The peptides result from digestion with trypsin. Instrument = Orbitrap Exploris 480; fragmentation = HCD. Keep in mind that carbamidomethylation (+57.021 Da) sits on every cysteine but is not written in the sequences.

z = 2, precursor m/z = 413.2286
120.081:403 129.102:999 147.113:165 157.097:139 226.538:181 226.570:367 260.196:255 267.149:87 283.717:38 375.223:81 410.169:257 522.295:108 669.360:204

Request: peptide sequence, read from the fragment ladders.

Neutral precursor mass: 824.443 Da, from m/z 413.2286 at charge 2+.

y-ion ladder, read starting at the C-terminus, from H2O plus a proton (19.018):
y1 147.113: +128.095 = K
y2 260.196: +113.083 = L/I
y3 375.223: +115.027 = D
y4 522.295: +147.072 = F
y5 669.360: +147.065 = F
End of the y ladder to MH+: 156.09 = a gap that may be R, or G + V (this step gives no order)

What the steps support is [156.09 Da]FFDLK; they leave the rest open. Leu and Ile weigh the same, so both are written L.

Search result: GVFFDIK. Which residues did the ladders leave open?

- GV: calculated 156.090, observed 156.09
Total: 824.443 Da calculated, 824.443 Da from the precursor.

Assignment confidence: high, 99%
Assigned peaks: 120.081 [Imm-F]; 129.102 [a2]; 147.113 [y1]; 157.097 [b2]; 260.196 [y2]; 375.223 [y3]; 410.169 [int. FFD]; 522.295 [y4]; 669.360 [y5]